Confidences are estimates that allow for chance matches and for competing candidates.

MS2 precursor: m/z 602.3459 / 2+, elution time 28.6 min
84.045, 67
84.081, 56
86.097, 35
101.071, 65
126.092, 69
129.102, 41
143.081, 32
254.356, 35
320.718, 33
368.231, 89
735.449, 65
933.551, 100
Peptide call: AAQPTPVK[Acetyl]PPR
Match probability: 0.90
Modified residues: acetylation on K8
Molecular formula: C54H90N16O15
Calculated mass: 1202.6772 Da
Error: +0.1 ppm
Bond coverage: 3 of 10
Source protein: Caveolae-associated protein 3 (Cavin3, Q91VJ2)
Position in protein: 198-208
Stretches of unproven order: P4-T5, P6-R11
Fragment ions: 735.449 = y6; 368.231 = y6++; 933.551 = y8; 143.081 = b2; 84.045 = immonium Q-NH3; 101.071 = immonium Q; 126.092 = immonium K(ac)-NH3

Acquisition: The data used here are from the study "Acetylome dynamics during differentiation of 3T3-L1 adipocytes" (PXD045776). The origin of the sample is Mus musculus. Sample details: strain: 3T3-L1; material: differentiating adipocyte cells; extract: acetyl-lysine peptide immunoaffinity enrichment. Proteins were proteolysed with trypsin. The spectra were recorded on Q Exactive HF.